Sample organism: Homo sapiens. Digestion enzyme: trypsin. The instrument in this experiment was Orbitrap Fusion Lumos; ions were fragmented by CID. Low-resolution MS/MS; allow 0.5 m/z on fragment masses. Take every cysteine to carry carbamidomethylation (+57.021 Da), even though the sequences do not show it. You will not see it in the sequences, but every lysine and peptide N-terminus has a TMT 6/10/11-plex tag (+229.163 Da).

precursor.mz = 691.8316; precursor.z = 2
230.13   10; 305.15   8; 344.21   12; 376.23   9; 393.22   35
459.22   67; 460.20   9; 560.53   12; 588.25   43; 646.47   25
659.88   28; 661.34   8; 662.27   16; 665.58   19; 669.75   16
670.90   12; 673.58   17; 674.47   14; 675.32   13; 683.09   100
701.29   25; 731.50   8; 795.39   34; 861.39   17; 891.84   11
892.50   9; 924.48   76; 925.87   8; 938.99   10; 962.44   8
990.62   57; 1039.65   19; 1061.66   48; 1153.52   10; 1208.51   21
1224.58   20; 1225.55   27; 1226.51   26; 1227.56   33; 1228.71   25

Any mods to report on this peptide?
None to report.

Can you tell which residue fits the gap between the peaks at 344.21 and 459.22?
The interval measures 115.01 and matches aspartate (D), residue mass 115.03.

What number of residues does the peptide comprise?
Length: 9 residues.

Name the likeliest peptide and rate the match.
1) NDEICEAFR	99%

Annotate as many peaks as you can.
393.22 -> y3, 795.39 -> y6, 924.48 -> y7, 344.21 -> b1, 459.22 -> b2, 588.25 -> b3, 701.29 -> b4, 861.39 -> b5, 990.62 -> b6, 1061.66 -> b7, 1208.51 -> b8, 305.15 -> y2-NH3, 376.23 -> y3-NH3, 962.44 -> a6, 683.09 -> precursor-H2O^2, 460.20 -> b2 M+1

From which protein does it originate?
Vitamin D-binding protein (GC, P02774), residues 141 to 149 (shared; other genes: 1).

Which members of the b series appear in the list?
b1, b2, b3, b4, b5, b6, b7 and b8.

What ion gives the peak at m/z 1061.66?
The signal at m/z 1061.66 corresponds to b7, namely the first 7 residues (NDEICEA), charge 1+.